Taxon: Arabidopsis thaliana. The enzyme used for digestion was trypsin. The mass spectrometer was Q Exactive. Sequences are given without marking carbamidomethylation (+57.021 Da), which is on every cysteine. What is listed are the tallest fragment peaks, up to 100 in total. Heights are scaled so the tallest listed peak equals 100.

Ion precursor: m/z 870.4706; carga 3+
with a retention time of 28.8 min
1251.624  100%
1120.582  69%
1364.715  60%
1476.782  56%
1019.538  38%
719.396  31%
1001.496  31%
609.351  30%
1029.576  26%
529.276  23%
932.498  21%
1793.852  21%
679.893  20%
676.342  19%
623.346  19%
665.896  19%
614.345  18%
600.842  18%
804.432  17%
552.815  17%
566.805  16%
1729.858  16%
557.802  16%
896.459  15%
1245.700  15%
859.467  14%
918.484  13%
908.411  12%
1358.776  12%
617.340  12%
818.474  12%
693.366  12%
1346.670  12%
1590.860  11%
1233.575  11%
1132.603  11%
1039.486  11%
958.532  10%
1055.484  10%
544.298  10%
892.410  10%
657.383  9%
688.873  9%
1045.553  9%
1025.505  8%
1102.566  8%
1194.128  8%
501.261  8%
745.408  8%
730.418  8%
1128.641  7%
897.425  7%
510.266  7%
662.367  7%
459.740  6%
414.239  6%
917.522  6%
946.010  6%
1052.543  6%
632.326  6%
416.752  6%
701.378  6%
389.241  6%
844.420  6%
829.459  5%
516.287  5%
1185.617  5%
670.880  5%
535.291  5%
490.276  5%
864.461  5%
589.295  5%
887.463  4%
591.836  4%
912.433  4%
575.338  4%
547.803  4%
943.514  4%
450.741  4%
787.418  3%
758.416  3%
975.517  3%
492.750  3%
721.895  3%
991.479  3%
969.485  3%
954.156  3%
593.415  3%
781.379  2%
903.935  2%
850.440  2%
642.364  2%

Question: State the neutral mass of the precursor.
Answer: 2608.390 Da [(m/z − 1.00728) × 3].

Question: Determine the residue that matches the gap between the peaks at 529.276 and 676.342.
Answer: Here the gap is 147.066, a match for phenylalanine (F) with its residue mass of 147.068.

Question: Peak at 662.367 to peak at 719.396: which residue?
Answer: The residue mass of glycine (G) is 57.021, which matches the gap of 57.029.

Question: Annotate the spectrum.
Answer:
y12: 1251.624
y11: 1120.582
y13: 1364.715
b9: 1019.538
y7: 719.396
b5: 529.276
y9: 932.498
b12(2+): 679.893
b6: 676.342
b11(2+): 623.346
b11-H2O(2+): 614.345
b7: 804.432
b10(2+): 566.805
b10-H2O(2+): 557.802
b16(2+): 896.459
b11: 1245.700
b8: 918.484
b12: 1358.776
y8: 818.474
b14: 1590.860
b10: 1132.603
y18-H2O(2+): 958.532
y11-H2O: 1102.566
b9-H2O(2+): 501.261
b13(2+): 745.408
b9(2+): 510.266
y6: 662.367
b8(2+): 459.740
b4: 414.239
b17(2+): 946.010
b20-H2O(2+): 1052.543
y7-H2O: 701.378
y3: 389.241
b12-H2O(2+): 670.880
precursor-H2O(3+): 864.461
b16-H2O(2+): 887.463
y5: 575.338
b8-H2O(2+): 450.741
b7-NH3: 787.418

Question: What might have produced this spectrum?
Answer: GRTVDFKNTLLIMTSNVGSSVIEK
Confidence in the match: 99%

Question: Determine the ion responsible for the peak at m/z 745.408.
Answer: m/z 745.408 is labelled b13(2+), which refers to the first 13 residues (GRTVDFKNTLLIM), charge 2+.